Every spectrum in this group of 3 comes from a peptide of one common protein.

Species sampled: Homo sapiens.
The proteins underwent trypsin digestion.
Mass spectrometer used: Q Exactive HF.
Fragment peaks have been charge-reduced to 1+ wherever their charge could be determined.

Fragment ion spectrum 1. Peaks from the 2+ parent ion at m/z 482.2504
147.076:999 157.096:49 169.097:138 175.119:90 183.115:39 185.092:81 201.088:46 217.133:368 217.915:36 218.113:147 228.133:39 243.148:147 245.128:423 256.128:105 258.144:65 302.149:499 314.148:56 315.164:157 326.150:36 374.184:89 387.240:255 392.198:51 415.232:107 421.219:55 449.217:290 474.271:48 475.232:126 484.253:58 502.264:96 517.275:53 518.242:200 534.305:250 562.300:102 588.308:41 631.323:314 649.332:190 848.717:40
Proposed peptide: FPFGISPAQ (confidence 0.99)
What each peak is: y1 147.076 | internal SP-CO 157.096 | internal PA 169.097 | internal SP 185.092 | y2-NH3 201.088 | a2 217.133 | y2 218.113 | b2 245.128 | internal SPA 256.128 | internal GIS 258.144 | internal PFG 302.149 | y3 315.164 | b3-H2O 374.184 | b3 392.198 | internal PFGI 415.232 | a4 421.219 | b4 449.217 | internal PFGIS 502.264 | a5 534.305 | b5 562.300 | b6-H2O 631.323 | b6 649.332

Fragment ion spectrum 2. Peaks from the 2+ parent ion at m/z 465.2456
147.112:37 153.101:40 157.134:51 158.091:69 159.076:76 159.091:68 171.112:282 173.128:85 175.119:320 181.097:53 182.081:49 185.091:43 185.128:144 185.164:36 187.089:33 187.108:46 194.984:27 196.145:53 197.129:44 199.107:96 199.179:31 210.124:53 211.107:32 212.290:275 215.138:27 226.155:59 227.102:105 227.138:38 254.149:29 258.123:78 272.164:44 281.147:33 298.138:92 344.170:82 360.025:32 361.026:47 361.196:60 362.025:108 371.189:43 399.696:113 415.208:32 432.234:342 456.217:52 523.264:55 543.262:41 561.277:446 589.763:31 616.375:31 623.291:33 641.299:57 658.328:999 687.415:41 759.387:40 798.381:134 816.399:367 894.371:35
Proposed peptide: IGTPEAWR (confidence 0.99)
What each peak is: b2-H2O 153.101 | y1-NH3 158.091 | internal GT 159.076 | immonium W 159.091 | b2 171.112 | y1 175.119 | internal TP-H2O 181.097 | internal TP 199.107 | internal PE 227.102 | b3-H2O 254.149 | internal AW 258.123 | b3 272.164 | y4++ 281.147 | internal PEA 298.138 | y2-NH3 344.170 | y2 361.196 | y6-H2O++ 371.189 | y7-H2O++ 399.696 | y3-NH3 415.208 | y3 432.234 | y4-H2O 543.262 | y4 561.277 | y5-NH3 641.299 | y5 658.328 | y6 759.387 | y7-H2O 798.381 | y7 816.399

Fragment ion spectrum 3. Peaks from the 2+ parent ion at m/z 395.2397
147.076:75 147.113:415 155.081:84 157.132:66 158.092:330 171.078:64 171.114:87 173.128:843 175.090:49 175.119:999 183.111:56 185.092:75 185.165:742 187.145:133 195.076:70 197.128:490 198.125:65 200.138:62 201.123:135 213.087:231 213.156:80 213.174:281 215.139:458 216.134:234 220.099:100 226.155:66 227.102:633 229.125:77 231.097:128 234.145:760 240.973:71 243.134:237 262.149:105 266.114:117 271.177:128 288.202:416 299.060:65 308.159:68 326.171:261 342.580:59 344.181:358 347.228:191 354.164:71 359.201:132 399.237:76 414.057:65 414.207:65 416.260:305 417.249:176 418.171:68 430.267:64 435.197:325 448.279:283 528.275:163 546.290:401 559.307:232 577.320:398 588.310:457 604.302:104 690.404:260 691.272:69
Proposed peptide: VLETLSK (confidence 0.99)
What each peak is: y1 147.113 | a2 185.165 | b2 213.156 | y2-H2O 216.134 | y2 234.145 | internal LET-H2O 326.171 | internal LET 344.181 | y3 347.228 | y4-H2O 430.267 | y4 448.279 | y5-H2O 559.307 | y5 577.320 | y6 690.404

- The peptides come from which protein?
  AT-rich interactive domain-containing protein 1A (ARID1A, O14497).